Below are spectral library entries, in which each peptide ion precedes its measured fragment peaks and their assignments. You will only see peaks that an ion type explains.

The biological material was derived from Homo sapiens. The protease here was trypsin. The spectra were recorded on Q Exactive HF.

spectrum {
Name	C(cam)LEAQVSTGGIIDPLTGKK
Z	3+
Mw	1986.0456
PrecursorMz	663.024
  129.103,46.1 [y1-H2O]
  133.043,15.4 [a1]
  147.113,20.4 [y1]
  159.076,30.6 [internal TG]
  200.104,16.2 [internal AQ]
  200.140,81.8 [internal QV-CO]
  228.135,38.5 [internal QV]
  246.128,82.0 [a2]
  274.123,27.9 [b2]
  322.212,17.0 [y6++]
  329.145,14.8 [internal EAQ]
  403.166,24.1 [b3]
  433.278,13.7 [y4]
  474.203,12.8 [b4]
  602.259,18.3 [b5]
  643.415,100.0 [y6]
  701.328,13.2 [b6]
  758.443,34.6 [y7]
  871.531,45.4 [y8]
  1098.656,27.1 [y11]
  1199.698,15.5 [y12]
  1286.739,19.9 [y13]
}
Reliability: very high